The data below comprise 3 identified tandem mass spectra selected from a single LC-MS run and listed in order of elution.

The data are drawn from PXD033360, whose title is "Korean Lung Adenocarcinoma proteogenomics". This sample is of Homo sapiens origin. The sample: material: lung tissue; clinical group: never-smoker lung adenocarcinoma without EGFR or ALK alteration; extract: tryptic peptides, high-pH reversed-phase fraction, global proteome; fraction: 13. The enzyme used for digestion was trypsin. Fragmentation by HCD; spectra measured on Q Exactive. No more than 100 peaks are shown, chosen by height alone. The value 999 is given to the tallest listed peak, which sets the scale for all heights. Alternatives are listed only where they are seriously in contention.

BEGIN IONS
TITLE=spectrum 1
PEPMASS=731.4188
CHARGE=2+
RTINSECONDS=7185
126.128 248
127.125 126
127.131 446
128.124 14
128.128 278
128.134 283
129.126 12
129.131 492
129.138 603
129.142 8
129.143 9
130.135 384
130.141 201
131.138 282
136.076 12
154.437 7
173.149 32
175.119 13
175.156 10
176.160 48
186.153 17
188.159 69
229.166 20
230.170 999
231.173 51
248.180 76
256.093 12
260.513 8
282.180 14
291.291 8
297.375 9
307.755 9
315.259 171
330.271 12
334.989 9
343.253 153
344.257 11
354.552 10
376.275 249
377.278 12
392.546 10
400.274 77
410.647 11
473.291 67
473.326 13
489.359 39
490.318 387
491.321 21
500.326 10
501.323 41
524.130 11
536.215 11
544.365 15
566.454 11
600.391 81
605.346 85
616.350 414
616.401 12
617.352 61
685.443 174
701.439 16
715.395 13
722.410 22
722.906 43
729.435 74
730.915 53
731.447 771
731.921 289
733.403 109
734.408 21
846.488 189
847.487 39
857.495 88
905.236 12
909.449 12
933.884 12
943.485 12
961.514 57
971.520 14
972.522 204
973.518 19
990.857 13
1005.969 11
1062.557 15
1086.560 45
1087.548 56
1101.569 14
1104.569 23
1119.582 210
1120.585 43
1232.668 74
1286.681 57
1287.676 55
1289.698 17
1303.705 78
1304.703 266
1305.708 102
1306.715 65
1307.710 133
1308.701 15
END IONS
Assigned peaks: 126.128 tag reporter | 127.125 tag reporter | 127.131 tag reporter | 128.124 tag reporter | 128.128 tag reporter | 128.134 tag reporter | 129.126 tag reporter | 129.131 tag reporter | 129.138 tag reporter | 129.142 tag reporter | 129.143 tag reporter | 130.135 tag reporter | 130.141 tag reporter | 131.138 tag reporter | 230.170 tag ion | 231.173 tag ion isotope | 315.259 a_1 | 343.253 b_1 | 344.257 b_1 isotope | 376.275 y_1 | 377.278 y_1 isotope | 400.274 b_2 | 473.291 y_2-NH3 | 473.326 a_3 | 490.318 y_2 | 491.321 y_2 isotope | 501.323 b_3 | 605.346 y_3 | 616.350 b_4 | 617.352 b_4 isotope | 701.439 a_5 | 715.395 y_4-H2O | 722.410 precursor-H2O^2+ | 722.906 precursor-NH3^2+ | 729.435 b_5 | 733.403 y_4 | 734.408 y_4 isotope | 846.488 y_5 | 847.487 y_5 isotope | 857.495 b_6 | 961.514 y_6 | 972.522 b_7 | 973.518 b_7 isotope | 1062.557 y_7 | 1086.560 b_8 | 1101.569 y_8-H2O | 1119.582 y_8 | 1120.585 y_8 isotope
Top candidate: [+229.1629]-IGTDIQDNK[+229.1629]
Assignment confidence: 99%

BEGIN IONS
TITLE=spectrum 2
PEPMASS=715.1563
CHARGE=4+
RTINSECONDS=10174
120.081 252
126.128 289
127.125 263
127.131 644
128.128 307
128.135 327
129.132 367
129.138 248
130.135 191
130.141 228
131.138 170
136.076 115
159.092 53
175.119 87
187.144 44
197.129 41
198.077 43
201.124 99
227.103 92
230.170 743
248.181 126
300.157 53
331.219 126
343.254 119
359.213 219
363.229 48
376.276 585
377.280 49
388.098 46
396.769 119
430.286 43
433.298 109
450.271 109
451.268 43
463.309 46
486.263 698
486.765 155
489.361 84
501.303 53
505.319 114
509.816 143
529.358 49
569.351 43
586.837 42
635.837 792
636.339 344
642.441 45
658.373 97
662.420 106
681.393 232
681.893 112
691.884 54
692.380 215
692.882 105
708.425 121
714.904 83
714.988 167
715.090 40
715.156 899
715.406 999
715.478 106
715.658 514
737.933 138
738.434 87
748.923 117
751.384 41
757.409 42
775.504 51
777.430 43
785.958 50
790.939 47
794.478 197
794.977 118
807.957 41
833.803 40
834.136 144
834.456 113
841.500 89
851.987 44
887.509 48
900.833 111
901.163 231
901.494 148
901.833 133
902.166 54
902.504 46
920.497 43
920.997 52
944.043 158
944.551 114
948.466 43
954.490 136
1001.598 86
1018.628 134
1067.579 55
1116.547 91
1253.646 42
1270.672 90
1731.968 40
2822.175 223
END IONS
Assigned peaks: 120.081 immonium F | 126.128 tag reporter | 127.125 tag reporter | 127.131 tag reporter | 128.128 tag reporter | 128.135 tag reporter | 129.132 tag reporter | 129.138 tag reporter | 130.135 tag reporter | 130.141 tag reporter | 131.138 tag reporter | 227.103 int(PE) | 230.170 tag ion | 300.157 int(DLA) | 331.219 a_1 | 359.213 b_1 | 363.229 b_4^2+ | 376.276 y_1 | 377.280 y_1 isotope | 396.769 y_4^2+ | 486.263 b_6^2+ | 486.765 b_6^2+ isotope | 501.303 y_6-NH3^2+ | 509.816 y_6^2+ | 569.351 b_3 | 635.837 b_9^2+ | 636.339 b_9^2+ isotope | 662.420 y_3-NH3 | 681.393 y_9^2+ | 681.893 y_9^2+ isotope | 692.380 b_10^2+ | 692.882 b_10^2+ isotope | 708.425 b_4-NH3 | 715.156 precursor^4+ | 715.406 precursor^4+ isotope | 715.658 precursor^4+ 2nd isotope | 737.933 y_10^2+ | 738.434 y_10^2+ isotope | 748.923 b_11^2+ | 775.504 y_4-NH3 | 785.958 y_11-NH3^2+ | 790.939 b_12-NH3^2+ | 794.478 y_11^2+ | 794.977 y_11^2+ isotope | 833.803 y_19^3+ | 851.987 y_12^2+ | 887.509 y_13^2+ | 920.497 b_14^2+ | 920.997 b_14^2+ isotope | 944.043 y_14^2+ | 944.551 y_14^2+ isotope | 954.490 b_6-NH3 | 1001.598 y_6-NH3 | 1018.628 y_6 | 1067.579 b_7-NH3 | 1253.646 b_9-NH3 | 1270.672 b_9
Top candidate: [+229.1629]-EPLRMDLADLLTQNPELFRK[+229.1629]
Assignment confidence: 99%

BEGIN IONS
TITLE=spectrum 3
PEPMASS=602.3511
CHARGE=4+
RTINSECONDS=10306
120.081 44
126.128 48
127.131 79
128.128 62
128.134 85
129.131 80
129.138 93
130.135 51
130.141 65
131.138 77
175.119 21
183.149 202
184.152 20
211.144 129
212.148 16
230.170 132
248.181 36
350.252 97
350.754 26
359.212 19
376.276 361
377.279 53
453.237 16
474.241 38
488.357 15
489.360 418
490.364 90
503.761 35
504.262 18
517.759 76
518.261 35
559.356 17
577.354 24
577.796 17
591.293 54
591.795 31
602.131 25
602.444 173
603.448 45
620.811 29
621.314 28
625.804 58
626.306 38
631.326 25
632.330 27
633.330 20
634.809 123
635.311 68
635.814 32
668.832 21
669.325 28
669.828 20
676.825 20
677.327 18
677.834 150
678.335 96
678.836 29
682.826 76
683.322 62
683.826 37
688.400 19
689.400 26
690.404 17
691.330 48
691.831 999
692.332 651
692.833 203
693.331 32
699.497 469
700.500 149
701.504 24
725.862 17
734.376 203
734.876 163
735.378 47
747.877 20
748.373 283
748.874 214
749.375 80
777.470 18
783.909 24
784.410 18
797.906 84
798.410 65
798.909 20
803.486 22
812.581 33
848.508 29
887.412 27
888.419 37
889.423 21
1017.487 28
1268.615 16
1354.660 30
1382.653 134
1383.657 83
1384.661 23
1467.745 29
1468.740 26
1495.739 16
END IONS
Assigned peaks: 120.081 immonium F | 126.128 tag reporter | 127.131 tag reporter | 128.128 tag reporter | 128.134 tag reporter | 129.131 tag reporter | 129.138 tag reporter | 130.135 tag reporter | 130.141 tag reporter | 131.138 tag reporter | 183.149 int(IP-CO) | 184.152 int(IP-CO) isotope | 211.144 int(IP) | 212.148 int(IP) isotope | 230.170 tag ion | 350.252 y_4^2+ | 350.754 y_4^2+ isotope | 359.212 b_1 | 376.276 y_1 | 377.279 y_1 isotope | 453.237 b_5^2+ | 474.241 b_2 | 489.360 y_2 | 490.364 y_2 isotope | 517.759 b_6^2+ | 518.261 b_6^2+ isotope | 591.293 b_7^2+ | 591.795 b_7^2+ isotope | 625.804 b_8-H2O^2+ | 626.306 b_8-H2O^2+ isotope | 634.809 b_8^2+ | 635.311 b_8^2+ isotope | 635.814 b_8^2+ 2nd isotope | 682.826 b_9-H2O^2+ | 683.322 b_9-H2O^2+ isotope | 683.826 b_9-H2O^2+ 2nd isotope | 691.831 b_9^2+ | 692.332 b_9^2+ isotope | 692.833 b_9^2+ 2nd isotope | 693.331 b_9^2+ 3rd isotope | 699.497 y_4 | 700.500 y_4 isotope | 701.504 y_4 2nd isotope | 748.373 b_10^2+ | 748.874 b_10^2+ isotope | 749.375 b_10^2+ 2nd isotope | 797.906 b_11^2+ | 798.410 b_11^2+ isotope | 798.909 b_11^2+ 2nd isotope | 812.581 y_5 | 1017.487 b_6-NH3 | 1268.615 b_8 | 1354.660 a_9 | 1382.653 b_9 | 1383.657 b_9 isotope | 1384.661 b_9 2nd isotope | 1467.745 a_10 | 1468.740 a_10 isotope | 1495.739 b_10
Top candidate: [+229.1629]-EDRFQEFSNIVIPLIK[+229.1629]
Assignment confidence: 99%